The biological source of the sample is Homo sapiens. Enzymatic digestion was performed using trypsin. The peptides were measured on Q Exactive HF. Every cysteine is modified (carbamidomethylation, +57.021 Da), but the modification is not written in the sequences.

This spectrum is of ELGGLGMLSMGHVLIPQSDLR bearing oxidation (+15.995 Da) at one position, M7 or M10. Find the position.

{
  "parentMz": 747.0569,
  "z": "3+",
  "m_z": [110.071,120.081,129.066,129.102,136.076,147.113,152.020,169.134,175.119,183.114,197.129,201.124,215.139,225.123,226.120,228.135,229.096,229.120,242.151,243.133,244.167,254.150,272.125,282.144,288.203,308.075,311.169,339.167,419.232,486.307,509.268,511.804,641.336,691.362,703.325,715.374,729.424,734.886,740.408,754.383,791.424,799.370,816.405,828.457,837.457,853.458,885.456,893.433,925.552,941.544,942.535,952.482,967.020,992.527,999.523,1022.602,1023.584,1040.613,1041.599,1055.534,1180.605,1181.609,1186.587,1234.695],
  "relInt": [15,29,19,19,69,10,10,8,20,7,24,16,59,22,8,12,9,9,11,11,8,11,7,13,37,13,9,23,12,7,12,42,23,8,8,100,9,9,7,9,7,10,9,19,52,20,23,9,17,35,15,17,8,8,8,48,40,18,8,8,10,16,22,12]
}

The modified residue is M10: ELGGLGMLSM[+15.9949]GHVLIPQSDLR. Checked against y12²⁺ at 691.362, y13²⁺ at 734.886 and y14²⁺ at 791.424: M10 fits, no fit for M7.

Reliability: 99%
Matched peaks: y1 +R = 175.12, y2 +L = 288.20, y6 = 715.37, y7 +I = 828.46, y8 +L = 941.54, y9 +V = 1040.61, y11 +GH = 1234.70, y12²⁺ +M[+15.9949] = 691.36, y13²⁺ +S = 734.89, y14²⁺ +L = 791.42, y16²⁺ +GM = 885.46, b2 +EL = 243.13, y9-H2O = 1022.60, y9-NH3 = 1023.58, y9-H2O²⁺ = 511.80, y16-CH4SO²⁺ = 853.46, b2-H2O = 225.12, b3-H2O = 282.14, b4-H2O = 339.17, b6-H2O = 509.27, a2 = 215.14, int. LS-H2O = 183.11, int. LS = 201.12, int. PQ = 226.12, int. LGG = 228.14, int. DL = 229.12, immonium H = 110.07